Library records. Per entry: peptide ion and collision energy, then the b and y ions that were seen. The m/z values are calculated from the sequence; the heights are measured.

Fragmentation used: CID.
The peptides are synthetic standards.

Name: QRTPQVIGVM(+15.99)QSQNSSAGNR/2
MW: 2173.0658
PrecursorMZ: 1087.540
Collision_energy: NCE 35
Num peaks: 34
386.215 2 b3
417.220 6 y4
483.267 5 b4
504.252 3 y5
591.284 9 y6
671.351 6 b12 2+
676.305 16 y13 2+
705.327 2 y7
710.394 4 b6
735.380 3 b13 2+
782.381 14 y15 2+
792.402 1 b14 2+
823.478 18 b7
833.386 2 y8
846.410 3 y16 2+
879.434 3 b16 2+
880.500 14 b8
894.937 3 y17 2+
914.952 3 b17 2+
920.418 4 y9
943.463 2 b18 2+
979.568 15 b9
1000.484 9 b19 2+
1023.511 100 y19 2+
1048.477 44 y10
1126.604 7 b10
1195.512 6 y11
1254.662 7 b11
1294.580 7 y12
1351.602 9 y13
1464.686 8 y14
1563.754 3 y15
1691.813 1 y16
1788.866 5 y17

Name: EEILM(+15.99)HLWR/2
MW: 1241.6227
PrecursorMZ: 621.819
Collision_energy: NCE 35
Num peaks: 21
175.119 3 y1
259.092 24 b2
306.174 1 y4 2+
361.198 75 y2
372.177 18 b3
379.692 8 y5 2+
436.234 22 y6 2+
474.282 37 y3
485.261 7 b4
492.776 100 y7 2+
534.763 1 b8 2+
557.297 15 y8 2+
611.341 70 y4
632.296 2 b5
758.377 70 y5
769.355 10 b6
871.461 63 y6
882.439 38 b7
984.545 19 y7
1068.518 14 b8
1113.587 1 y8

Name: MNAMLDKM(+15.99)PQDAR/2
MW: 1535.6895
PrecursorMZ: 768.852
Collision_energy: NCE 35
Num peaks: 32
246.091 57 b2
246.156 57 y2
317.128 30 b3
361.183 5 y3
367.169 1 y6 2+
431.216 12 y7 2+
448.168 9 b4
476.208 1 b8 2+
489.242 5 y4
524.735 3 b9 2+
545.271 6 y9 2+
561.252 12 b5
586.294 100 y5
610.792 18 y10 2+
646.278 27 b11 2+
646.310 27 y11 2+
676.279 35 b6
681.796 5 b12 2+
703.332 10 y12 2+
733.330 59 y6
804.374 17 b7
861.425 63 y7
951.410 35 b8
976.452 51 y8
1048.462 3 b9
1089.536 30 y9
1176.521 3 b10
1220.576 6 y10
1291.548 76 b11
1291.613 76 y11
1362.585 6 b12
1405.656 1 y12

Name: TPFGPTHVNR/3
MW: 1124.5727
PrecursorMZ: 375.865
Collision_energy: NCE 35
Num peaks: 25
145.085 1 y2 2+
175.119 2 y1
194.619 1 y3 2+
199.108 9 b2
263.148 3 y4 2+
289.162 3 y2
313.672 1 y5 2+
346.176 4 b3
362.198 9 y6 2+
369.682 1 b7 2+
388.230 9 y3
390.709 33 y7 2+
403.198 1 b4
419.216 1 b8 2+
464.243 100 y8 2+
476.238 1 b9 2+
500.250 1 b5
512.770 13 y9 2+
525.289 2 y4
601.298 1 b6
626.337 1 y5
723.390 1 y6
738.357 1 b7
780.411 1 y7
927.480 1 y8

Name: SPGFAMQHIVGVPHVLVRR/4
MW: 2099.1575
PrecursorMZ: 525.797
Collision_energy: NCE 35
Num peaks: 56
166.114 1 y2 2+
175.119 4 y1
181.796 1 y4 3+
185.092 16 b2
215.648 2 y3 2+
242.114 10 b3
260.505 2 y6 3+
272.190 1 y4 2+
292.856 1 y7 3+
321.724 2 y5 2+
325.879 2 y8 3+
331.220 3 y2
344.886 1 y9 3+
377.908 1 y10 3+
389.182 11 b4
390.254 5 y6 2+
415.603 6 y11 3+
428.692 26 b8 2+
430.288 4 y3
438.780 16 y7 2+
460.219 8 b5
461.289 24 y12 3+
485.234 16 b9 2+
486.915 14 b14 3+
488.314 6 y8 2+
519.938 6 b15 3+
534.768 4 b10 2+
543.373 9 y4
547.656 36 y14 3+
557.633 5 b16 3+
563.279 3 b11 2+
566.359 100 y10 2+
591.260 3 b6
620.358 68 y16 3+
622.901 28 y11 2+
642.441 7 y5
642.689 7 b18 3+
661.340 2 b13 2+
691.431 25 y12 2+
719.318 6 b7
729.869 5 b14 2+
755.460 8 y13 2+
779.403 1 b15 2+
779.500 1 y6
820.980 2 y14 2+
856.377 11 b8
856.499 11 y15 2+
876.553 1 y7
885.480 1 b17 2+
930.033 1 y16 2+
958.544 1 y17 2+
963.530 1 b18 2+
969.461 1 b9
975.621 1 y8
1032.642 1 y9
1224.619 1 b12

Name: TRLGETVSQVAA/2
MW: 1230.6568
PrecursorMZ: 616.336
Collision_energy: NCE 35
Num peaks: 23
258.156 4 b2
260.160 3 y3
371.240 1 b3
379.214 1 b7 2+
388.219 2 y4
428.262 3 b4
475.251 11 y5
486.759 17 b9 2+
536.293 75 b10 2+
557.304 8 b5
565.812 2 y11 2+
571.812 100 b11 2+
574.320 2 y6
658.352 4 b6
675.367 3 y7
757.420 26 b7
804.410 1 y8
844.452 5 b8
861.431 1 y9
972.511 19 b9
974.515 5 y10
1071.579 19 b10
1142.616 1 b11

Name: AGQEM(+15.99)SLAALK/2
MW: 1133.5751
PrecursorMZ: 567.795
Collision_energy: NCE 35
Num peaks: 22
257.124 13 b3
258.181 8 y5 2+
260.197 37 y2
331.234 59 y3
375.215 2 y7 2+
386.167 22 b4
402.271 66 y4
439.736 2 y8 2+
503.766 65 y9 2+
515.355 19 y5
532.276 38 y10 2+
533.202 23 b5
602.387 59 y6
620.234 5 b6
733.319 19 b7
749.423 74 y7
804.356 32 b8
875.393 41 b9
878.465 100 y8
988.477 67 b10
1006.524 4 y9
1063.545 1 y10

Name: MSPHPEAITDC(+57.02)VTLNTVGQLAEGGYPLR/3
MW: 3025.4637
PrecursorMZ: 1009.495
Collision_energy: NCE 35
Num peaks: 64
303.174 1 y5 2+
316.133 1 b3
340.147 1 b6 2+
375.666 1 b7 2+
385.256 34 y3
431.725 1 y8 2+
432.208 1 b8 2+
453.191 1 b4
540.245 1 b10 2+
548.319 14 y4
550.244 1 b5
552.296 1 y10 2+
605.341 11 y5
620.260 1 b11 2+
630.341 1 y12 2+
662.362 39 y6
679.287 1 b6
680.865 1 y13 2+
720.318 3 b13 2+
737.886 4 y14 2+
750.324 2 b7
776.860 3 b14 2+
791.405 30 y7
794.428 2 y15 2+
833.882 5 b15 2+
862.442 35 y8
863.408 20 b8
884.406 7 b16 2+
894.486 2 y17 2+
933.940 16 b17 2+
962.451 8 b18 2+
964.456 4 b9
974.501 2 y18 2+
975.526 18 y9
1026.480 2 b19 2+
1079.483 3 b10
1083.022 28 b20 2+
1103.584 12 y10
1118.541 21 b21 2+
1160.606 55 y11
1174.599 17 y22 2+
1183.062 47 b22 2+
1211.573 11 b23 2+
1239.513 15 b11
1240.083 15 b24 2+
1259.674 12 y12
1287.647 4 y24 2+
1321.615 100 b25 2+
1338.582 4 b12
1356.177 1 y25 2+
1360.722 6 y13
1370.141 1 b26 2+
1404.703 2 y26 2+
1426.683 21 b27 2+
1439.629 2 b13
1474.765 6 y14
1552.713 5 b14
1587.849 1 y15
1666.756 1 b15
1688.897 1 y16
1767.804 1 b16
1787.965 1 y17
1866.872 2 b17
1923.894 1 b18